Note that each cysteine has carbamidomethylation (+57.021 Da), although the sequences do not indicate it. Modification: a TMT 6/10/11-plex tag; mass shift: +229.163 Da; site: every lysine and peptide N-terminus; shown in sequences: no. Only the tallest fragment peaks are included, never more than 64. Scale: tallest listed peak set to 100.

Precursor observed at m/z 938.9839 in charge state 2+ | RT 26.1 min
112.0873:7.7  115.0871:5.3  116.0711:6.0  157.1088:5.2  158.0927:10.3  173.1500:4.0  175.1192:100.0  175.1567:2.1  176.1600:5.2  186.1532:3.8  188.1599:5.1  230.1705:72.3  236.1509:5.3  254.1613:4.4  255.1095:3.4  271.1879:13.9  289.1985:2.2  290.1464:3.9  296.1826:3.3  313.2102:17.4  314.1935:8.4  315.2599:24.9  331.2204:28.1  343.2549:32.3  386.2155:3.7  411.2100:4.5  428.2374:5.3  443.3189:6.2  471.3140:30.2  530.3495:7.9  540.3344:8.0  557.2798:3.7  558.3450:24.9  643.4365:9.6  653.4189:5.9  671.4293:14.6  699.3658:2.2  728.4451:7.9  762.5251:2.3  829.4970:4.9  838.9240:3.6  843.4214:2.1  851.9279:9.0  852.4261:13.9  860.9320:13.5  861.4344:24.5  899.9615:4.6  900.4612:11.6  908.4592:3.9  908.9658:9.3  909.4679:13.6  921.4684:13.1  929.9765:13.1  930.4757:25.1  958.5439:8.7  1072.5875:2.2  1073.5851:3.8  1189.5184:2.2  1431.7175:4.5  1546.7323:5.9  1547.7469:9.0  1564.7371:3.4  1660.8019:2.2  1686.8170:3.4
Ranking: {"LQSIGTENTEEN(+0.98)RR": "99%"}
Molecular formula: C73[13C]4H130N23[15N]O30
Precursor error: +2.3 ppm
Backbone bonds with an ion: 11 of 13
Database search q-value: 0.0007
Neutral mass: 1875.953 Da
Order taken from the database: T9-E11
Interpreted peaks: 175.12: y1, 331.22: y2, 343.25: b1, 471.31: b2, 558.35: b3, 671.43: b4, 728.45: b5, 829.50: b6, 958.54: b7, 1072.59: b8, 1431.72: b11, 1546.73: b12, 851.93: b13 2+, 157.11: y1-H2O, 158.09: y1-NH3, 313.21: y2-H2O, 314.19: y2-NH3, 428.24: y3-H2O, 557.28: y4-H2O, 1189.52: y10-NH3, 540.33: b3-H2O, 653.42: b4-H2O, 843.42: b13-NH3 2+, 315.26: a1, 443.32: a2, 530.35: a3, 643.44: a4, 929.98: precursor-H2O 2+, 930.48: precursor-NH3 2+, 112.09: immonium R-NH3, 230.17: cleaved tag, 852.43: b13 2+ isotope, 1547.75: b12 isotope

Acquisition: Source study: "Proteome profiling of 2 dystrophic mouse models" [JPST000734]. Sample source (organism): Mus musculus. Experimental condition: strain: C57BL/6 background; material: tibialis anterior muscle; health: mixed: healthy and Duchenne muscular dystrophy models; multiplexed genotypes: wild type, mdx, mdx52 (3 mice each); fraction: IEF fraction 42. Cleaved with trypsin. Recorded with HCD fragmentation (instrument: Q Exactive).